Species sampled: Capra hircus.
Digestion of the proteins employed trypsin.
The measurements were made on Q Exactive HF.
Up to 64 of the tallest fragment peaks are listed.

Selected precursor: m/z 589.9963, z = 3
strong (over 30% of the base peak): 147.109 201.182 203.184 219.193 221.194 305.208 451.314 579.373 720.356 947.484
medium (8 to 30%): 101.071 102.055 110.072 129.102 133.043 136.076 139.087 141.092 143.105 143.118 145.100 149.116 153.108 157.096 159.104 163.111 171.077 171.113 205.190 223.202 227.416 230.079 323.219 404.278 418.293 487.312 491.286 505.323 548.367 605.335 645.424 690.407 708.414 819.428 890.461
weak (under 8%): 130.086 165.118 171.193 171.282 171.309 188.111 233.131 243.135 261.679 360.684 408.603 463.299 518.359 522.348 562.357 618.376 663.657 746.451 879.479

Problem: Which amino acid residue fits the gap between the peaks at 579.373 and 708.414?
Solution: The observed gap, 129.041, agrees with the residue mass of glutamate (E), 129.043.

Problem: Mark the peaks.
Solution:
- b3, 720.356
- y1, 451.314
- y3, 579.373
- tag ion, 305.208
- b6, 947.484
- b1, 491.286
- imm. E, 102.055
- b4, 819.428
- y2-NH3, 505.323
- b2, 605.335
- y4, 708.414
- b5, 890.461
- y4-H2O, 690.407
- y2, 522.348
- a1, 463.299
- y2++, 261.679

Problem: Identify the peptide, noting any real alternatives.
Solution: [iTRAQ8plex]-WNDVAGLEGAK[iTRAQ8plex]
Certainty: 0.99